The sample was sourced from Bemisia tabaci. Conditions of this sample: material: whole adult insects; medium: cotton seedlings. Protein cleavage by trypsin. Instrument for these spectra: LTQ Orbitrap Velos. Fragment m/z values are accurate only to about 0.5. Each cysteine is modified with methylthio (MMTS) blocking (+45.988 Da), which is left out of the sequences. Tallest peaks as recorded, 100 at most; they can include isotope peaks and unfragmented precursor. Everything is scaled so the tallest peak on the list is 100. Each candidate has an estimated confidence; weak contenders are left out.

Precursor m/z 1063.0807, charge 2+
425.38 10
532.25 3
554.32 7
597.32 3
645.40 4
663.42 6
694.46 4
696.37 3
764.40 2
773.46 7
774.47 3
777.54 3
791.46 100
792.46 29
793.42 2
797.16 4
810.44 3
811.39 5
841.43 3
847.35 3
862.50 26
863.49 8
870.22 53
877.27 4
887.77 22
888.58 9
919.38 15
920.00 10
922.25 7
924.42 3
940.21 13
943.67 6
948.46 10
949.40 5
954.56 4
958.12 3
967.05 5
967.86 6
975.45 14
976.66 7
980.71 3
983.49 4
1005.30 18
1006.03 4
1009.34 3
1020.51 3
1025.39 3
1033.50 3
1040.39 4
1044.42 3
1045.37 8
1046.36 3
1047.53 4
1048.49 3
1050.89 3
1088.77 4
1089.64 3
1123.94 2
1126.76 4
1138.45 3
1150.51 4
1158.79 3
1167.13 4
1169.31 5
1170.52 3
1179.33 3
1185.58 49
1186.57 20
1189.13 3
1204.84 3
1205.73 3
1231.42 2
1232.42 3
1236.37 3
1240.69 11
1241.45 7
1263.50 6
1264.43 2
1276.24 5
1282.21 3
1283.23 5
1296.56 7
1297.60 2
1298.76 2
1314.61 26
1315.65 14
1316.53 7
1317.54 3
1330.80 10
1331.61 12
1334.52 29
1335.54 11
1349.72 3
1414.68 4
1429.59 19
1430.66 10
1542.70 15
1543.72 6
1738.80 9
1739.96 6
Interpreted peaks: 597.32 is y5, 791.46 is y7, 792.46 is y7 13C, 862.50 is y8, 863.49 is y8 13C, 870.22 is y16++, 919.38 is y17++, 922.25 is b9-H2O, 940.21 is b9, 975.45 is y9, 1005.30 is y19++, 1009.34 is a10, 1150.51 is b11, 1185.58 is y11, 1186.57 is y11 13C, 1263.50 is b12, 1264.43 is b12 13C, 1296.56 is y12-H2O, 1314.61 is y12, 1315.65 is y12 13C, 1334.52 is b13, 1335.54 is b13 13C, 1429.59 is y13, 1430.66 is y13 13C, 1542.70 is y14, 1543.72 is y14 13C, 1738.80 is y16, 1739.96 is y16 13C
Best candidate: DGDVPVLDEPILAPPSHILK
Confidence: 0.99
Chemical formula: C97H157N23O30
Calculated mass: 2124.1467 Da
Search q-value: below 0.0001
Source protein: NADH dehydrogenase [ubiquinone] 1 beta subcomplex subunit 11, mitochondrial (BEMITA_LOCUS5099, A0A9P0A708)
Location: 48-67
Organism: Bemisia tabaci
Neutral mass: 2124.147 Da
Residues whose order the peaks leave open: G2-D3, P5-V6, P10-I11, S16-K20